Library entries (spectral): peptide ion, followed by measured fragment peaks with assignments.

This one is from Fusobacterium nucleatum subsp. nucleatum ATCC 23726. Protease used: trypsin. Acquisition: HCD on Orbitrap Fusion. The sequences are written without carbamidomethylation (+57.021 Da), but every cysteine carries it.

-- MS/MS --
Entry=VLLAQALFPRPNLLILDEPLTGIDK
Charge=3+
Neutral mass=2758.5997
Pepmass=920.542
m/z | INTENSITY | label
----- | ----- | -----
173.129 | 35 | 
173.454 | 20 | 
185.129 | 14 | LA internal
185.165 | 73 | a(2)
199.181 | 10 | LL-CO internal
200.103 | 18 | AQ internal
201.124 | 34 | LD-CO internal
213.160 | 100 | b(2)
227.176 | 12 | LL internal
229.119 | 10 | LD internal
245.133 | 11 | 
262.141 | 47 | y(2)
271.141 | 14 | AQA internal
284.198 | 11 | 
294.182 | 20 | PLT-H2O internal
298.213 | 9 | LLA internal
312.157 | 9 | 
312.193 | 10 | PLT internal
313.188 | 21 | LAQ internal
326.245 | 32 | b(3)
330.167 | 16 | 
369.214 | 11 | PLTG internal
375.225 | 12 | y(3)
384.225 | 14 | LAQA internal
387.189 | 10 | TGID internal
397.282 | 13 | b(4)
409.209 | 17 | 
432.247 | 39 | y(4)
496.242 | 10 | 
533.295 | 44 | y(5)
537.268 | 9 | 
596.378 | 9 | b(6)
725.331 | 26 | 
725.417 | 10 | y(7)-H2O
743.432 | 63 | y(7)
838.495 | 10 | 
854.372 | 21 | 
854.465 | 13 | y(8)-H2O
872.474 | 24 | y(8)
951.579 | 11 | 
952.552 | 24 | y(17)^2+
953.442 | 25 | 
987.502 | 21 | y(9)
1026.083 | 19 | y(18)^2+
1032.621 | 14 | 
1066.526 | 20 | 
1082.624 | 21 | y(19)^2+
1100.585 | 22 | y(10)
1118.143 | 18 | y(20)^2+
1173.663 | 9 | y(21)-NH3^2+
1179.691 | 12 | 
1182.172 | 10 | y(21)^2+
1195.568 | 22 | 
1213.669 | 9 | y(11)
1217.690 | 15 | y(22)^2+
1221.714 | 9 | 
1274.734 | 12 | 
1292.773 | 9 | 
1308.661 | 9 | 
1334.795 | 10 | 
1363.812 | 12 | 
1491.874 | 10 | 
1492.861 | 15 | 
1562.910 | 11 | 
Assignment confidence: 99%

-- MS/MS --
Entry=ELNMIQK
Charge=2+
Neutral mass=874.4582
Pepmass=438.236
m/z | INTENSITY | label
----- | ----- | -----
101.071 | 7 | immonium Q
102.055 | 19 | a(1)
104.053 | 7 | immonium M
110.071 | 11 | 
112.087 | 6 | 
115.087 | 6 | 
120.081 | 11 | 
129.066 | 18 | 
129.102 | 41 | y(1)-H2O
130.086 | 24 | y(1)-NH3
136.076 | 45 | 
141.066 | 7 | 
147.077 | 25 | 
147.113 | 29 | y(1)
158.093 | 17 | 
159.092 | 7 | 
170.093 | 9 | 
173.129 | 21 | 
175.072 | 13 | 
175.119 | 46 | 
197.129 | 57 | 
206.093 | 6 | 
215.139 | 41 | a(2)
217.137 | 12 | 
218.096 | 12 | 
221.104 | 7 | 
223.108 | 17 | 
225.124 | 18 | b(2)-H2O
228.135 | 6 | 
229.065 | 7 | 
239.151 | 8 | 
240.135 | 12 | 
242.150 | 13 | 
244.166 | 9 | 
246.091 | 18 | 
249.160 | 8 | 
251.103 | 15 | 
253.167 | 8 | 
257.161 | 22 | y(2)-H2O
258.145 | 49 | y(2)-NH3
270.146 | 8 | 
275.172 | 18 | y(2)
321.156 | 22 | 
338.183 | 8 | 
339.167 | 50 | b(3)-H2O
353.219 | 6 | 
359.176 | 10 | LNM internal
361.199 | 14 | 
377.183 | 10 | 
388.256 | 15 | y(3)
402.229 | 9 | 
408.189 | 11 | 
425.215 | 35 | 
430.224 | 8 | 
453.182 | 6 | 
486.268 | 8 | 
514.263 | 10 | 
519.297 | 8 | y(4)
570.269 | 7 | 
571.253 | 9 | 
588.279 | 100 | 
605.269 | 7 | 
633.340 | 8 | y(5)
701.362 | 25 | 
Assignment confidence: 99%

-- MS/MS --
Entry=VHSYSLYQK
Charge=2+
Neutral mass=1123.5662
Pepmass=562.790
m/z | INTENSITY | label
----- | ----- | -----
110.071 | 48 | immonium H
120.081 | 7 | 
129.102 | 100 | y(1)-H2O
130.086 | 30 | y(1)-NH3
131.118 | 28 | 
133.043 | 9 | 
136.076 | 35 | immonium Y
143.118 | 9 | 
147.113 | 45 | y(1)
157.134 | 7 | 
164.118 | 8 | 
166.061 | 43 | 
173.453 | 11 | 
209.092 | 18 | 
209.140 | 18 | a(2)
220.108 | 28 | 
225.099 | 12 | 
226.119 | 26 | 
237.135 | 62 | b(2)
240.135 | 13 | 
244.130 | 13 | 
246.127 | 7 | 
246.182 | 12 | 
251.103 | 12 | 
257.096 | 8 | 
257.161 | 23 | y(2)-H2O
258.145 | 38 | y(2)-NH3
274.122 | 10 | 
275.172 | 26 | y(2)
276.065 | 22 | 
279.098 | 12 | 
292.130 | 12 | 
320.125 | 11 | SYS-H2O internal
338.135 | 11 | SYS internal
350.135 | 24 | 
369.177 | 8 | 
386.204 | 33 | 
391.198 | 10 | 
403.198 | 8 | 
404.214 | 16 | 
433.208 | 13 | 
438.235 | 15 | y(3)
439.128 | 17 | 
448.256 | 9 | 
449.203 | 8 | 
492.749 | 8 | 
503.283 | 17 | 
504.251 | 8 | y(8)-H2O^2+
510.165 | 18 | 
513.257 | 12 | y(8)^2+
517.298 | 7 | 
570.267 | 10 | 
574.319 | 18 | 
588.277 | 8 | 
638.349 | 9 | y(5)
669.335 | 10 | b(6)-H2O
733.373 | 23 | 
737.382 | 18 | 
801.412 | 7 | y(6)
847.430 | 9 | 
852.408 | 21 | 
880.439 | 28 | 
888.444 | 27 | y(7)
1012.438 | 17 | 
Assignment confidence: 99%